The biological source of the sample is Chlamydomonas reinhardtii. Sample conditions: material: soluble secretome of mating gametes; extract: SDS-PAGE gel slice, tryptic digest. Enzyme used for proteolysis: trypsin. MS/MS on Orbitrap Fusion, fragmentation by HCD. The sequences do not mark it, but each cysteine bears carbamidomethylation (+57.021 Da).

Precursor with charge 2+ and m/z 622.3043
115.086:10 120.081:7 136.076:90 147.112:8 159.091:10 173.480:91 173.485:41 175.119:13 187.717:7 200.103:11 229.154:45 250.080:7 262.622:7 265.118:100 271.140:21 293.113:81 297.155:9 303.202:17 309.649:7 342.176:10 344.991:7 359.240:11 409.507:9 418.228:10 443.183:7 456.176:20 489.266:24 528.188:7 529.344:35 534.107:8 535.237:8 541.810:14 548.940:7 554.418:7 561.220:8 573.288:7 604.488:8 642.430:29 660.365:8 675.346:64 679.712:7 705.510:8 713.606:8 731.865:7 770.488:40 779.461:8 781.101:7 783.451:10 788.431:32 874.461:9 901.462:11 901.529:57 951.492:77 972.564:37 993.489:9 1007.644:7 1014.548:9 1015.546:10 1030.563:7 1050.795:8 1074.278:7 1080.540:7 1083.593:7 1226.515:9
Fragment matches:
| m/z | ion |
|---|---|
| 136.08 | Imm-Y |
| 147.11 | y1 |
| 159.09 | Imm-W |
| 229.15 | y2-NH3 |
| 265.12 | a2 |
| 293.11 | b2 |
| 303.20 | y3 |
| 418.23 | y4 |
| 456.18 | b3 |
| 489.27 | y5 |
| 675.35 | y6 |
| 788.43 | y7 |
| 951.49 | y8 |
| 1080.54 | y9 |
Interpretation: YEYLWADGVK
Reliability: almost certain
Formula: C60H82N12O17; Precursor mass error: +1.6 ppm; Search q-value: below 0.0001; Organism: Chlamydomonas reinhardtii
Likely co-fragmented peptide: AAQAMQLGLALR [z=2] - y1 175.12, b3 271.14, b4 342.18, y3 359.24, y5 529.34, y6 642.43, y7 770.49, y8 901.53, y9 972.56